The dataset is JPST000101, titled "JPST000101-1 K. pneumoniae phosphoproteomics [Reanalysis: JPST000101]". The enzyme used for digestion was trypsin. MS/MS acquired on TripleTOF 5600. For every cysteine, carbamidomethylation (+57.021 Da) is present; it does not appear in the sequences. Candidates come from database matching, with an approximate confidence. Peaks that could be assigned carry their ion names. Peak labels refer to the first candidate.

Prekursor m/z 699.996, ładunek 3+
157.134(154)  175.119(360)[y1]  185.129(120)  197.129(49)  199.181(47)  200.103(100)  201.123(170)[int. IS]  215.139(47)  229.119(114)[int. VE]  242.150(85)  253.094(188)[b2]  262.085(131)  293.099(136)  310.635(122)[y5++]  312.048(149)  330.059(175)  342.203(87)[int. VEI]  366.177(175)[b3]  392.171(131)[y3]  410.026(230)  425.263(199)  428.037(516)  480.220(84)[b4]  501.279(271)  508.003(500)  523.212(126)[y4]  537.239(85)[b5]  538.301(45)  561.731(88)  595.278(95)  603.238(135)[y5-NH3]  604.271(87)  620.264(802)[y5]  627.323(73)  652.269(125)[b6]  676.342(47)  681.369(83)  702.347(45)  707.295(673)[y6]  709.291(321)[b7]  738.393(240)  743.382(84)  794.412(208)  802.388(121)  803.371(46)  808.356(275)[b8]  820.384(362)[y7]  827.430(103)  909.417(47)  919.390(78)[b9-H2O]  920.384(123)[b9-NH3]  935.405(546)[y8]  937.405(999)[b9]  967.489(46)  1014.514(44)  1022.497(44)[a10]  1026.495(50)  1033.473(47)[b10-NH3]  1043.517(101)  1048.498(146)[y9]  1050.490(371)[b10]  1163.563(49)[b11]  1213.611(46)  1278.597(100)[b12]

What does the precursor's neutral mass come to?
Taking the proton mass 1.00728 off the m/z and then multiplying by 3 gives 2096.966 Da.

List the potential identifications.
DHLNGN(+0.98)GVEIIDISPMGCR - 0.98

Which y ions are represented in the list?
y1, y3, y4, y5, y6, y7, y8 and y9.